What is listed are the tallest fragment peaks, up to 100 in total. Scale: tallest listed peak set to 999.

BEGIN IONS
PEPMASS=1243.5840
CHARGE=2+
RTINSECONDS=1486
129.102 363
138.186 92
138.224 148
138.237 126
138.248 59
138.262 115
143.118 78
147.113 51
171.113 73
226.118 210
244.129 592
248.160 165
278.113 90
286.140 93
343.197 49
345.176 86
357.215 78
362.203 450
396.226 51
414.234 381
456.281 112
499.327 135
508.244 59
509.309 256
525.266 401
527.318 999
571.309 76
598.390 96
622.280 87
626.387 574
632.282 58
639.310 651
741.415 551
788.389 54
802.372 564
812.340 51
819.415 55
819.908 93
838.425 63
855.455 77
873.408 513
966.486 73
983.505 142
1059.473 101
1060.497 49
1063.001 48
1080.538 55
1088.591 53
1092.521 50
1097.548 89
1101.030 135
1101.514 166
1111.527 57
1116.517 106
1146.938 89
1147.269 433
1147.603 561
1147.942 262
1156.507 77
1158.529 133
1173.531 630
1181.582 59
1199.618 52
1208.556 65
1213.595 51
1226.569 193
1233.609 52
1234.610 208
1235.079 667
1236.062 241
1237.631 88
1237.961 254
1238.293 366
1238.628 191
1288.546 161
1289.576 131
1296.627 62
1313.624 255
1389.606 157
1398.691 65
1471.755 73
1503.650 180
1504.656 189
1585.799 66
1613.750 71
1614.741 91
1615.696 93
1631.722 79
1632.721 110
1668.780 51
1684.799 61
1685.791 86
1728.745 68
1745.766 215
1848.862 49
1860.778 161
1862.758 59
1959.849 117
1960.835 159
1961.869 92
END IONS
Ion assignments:
- 527.318: b5
- 1235.079: parent-NH3++
- 639.310: y5
- 1173.531: y10
- 244.129: int. DK
- 626.387: b6
- 802.372: y6
- 741.415: b7
- 873.408: y7
- 362.203: y3
- 525.266: y4
- 414.234: b4
- 129.102: y1-H2O
- 509.309: b5-H2O
- 1313.624: b12
- 1745.766: y15
- 1504.656: y13 M+1
- 1503.650: y13
- 248.160: y2
- 1860.778: y16
- 1288.546: y11
- 1389.606: y12
- 983.505: b9
- 499.327: a5
- 1101.030: y19++
- 1158.529: y20++
- 1959.849: y17
- 456.281: int. VDKI
- 1632.721: y14 M+1
- 1116.517: y9
- 1059.473: y8
- 598.390: a6
- 286.140: b3
- 1614.741: b15 M+1
- 278.113: int. YN
- 1097.548: b10
- 622.280: y5-NH3
- 345.176: y3-NH3
- 1685.791: b16 M+1
- 1631.722: y14
- 357.215: int. DKI
- 143.118: a2
- 855.455: b8
- 1156.507: y10-NH3
- 171.113: b2
- 966.486: b9-NH3
- 1613.750: b15
- 1728.745: y15-NH3
- 838.425: b8-NH3
- 1684.799: b16
- 508.244: y4-NH3
- 1181.582: b11-NH3
- 1080.538: b10-NH3
- 396.226: b4-H2O
- 147.113: y1
- 343.197: int. VDK
Sequence: AVDKIVDNQNTDGGWAYNYNTK [very strong]
Mods: none | Molecular formula: C108H160N30O38 | Theoretical neutral mass: 2485.1510 Da | Explained intensity: 68% | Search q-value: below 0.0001 | Species: Akkermansia muciniphila | Residues whose order the peaks leave open: A1-V2

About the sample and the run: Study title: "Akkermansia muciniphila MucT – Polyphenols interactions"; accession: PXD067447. Sampled organism(s): Akkermansia muciniphila ATCC BAA-835. The sample: strain: MucT (ATCC BAA-835); material: cells; medium: basal medium; treatment: vehicle control; time: 21 h. The digestion used trypsin. Mass spectrometer Orbitrap Exploris 480, fragmentation HCD.